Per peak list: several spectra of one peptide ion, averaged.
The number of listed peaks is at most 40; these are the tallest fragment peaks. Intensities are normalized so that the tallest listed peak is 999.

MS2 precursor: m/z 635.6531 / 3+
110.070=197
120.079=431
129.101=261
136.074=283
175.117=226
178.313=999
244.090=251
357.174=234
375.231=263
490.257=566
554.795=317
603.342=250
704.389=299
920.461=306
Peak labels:
- y4, 490.26
- y8, 920.46
- y6, 704.39
- y3, 375.23
- b2, 244.09
- y5, 603.34
- b3, 357.17
- y1, 175.12
Top candidate: NELLDVSDVSETIN(+0.98)SIR (0.99)
PTMs: deamidation on N14; Molecular formula: C79H133N21O33; Bond coverage: 8 of 16; Protein: Protein translocase subunit SecA (secA, P10408); Organism: Escherichia coli; Order taken from the database: N1-E2, L4-V9, S10-E11, S15-I16

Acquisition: Sampled organism(s): Escherichia coli. Spectra were acquired by HCD fragmentation.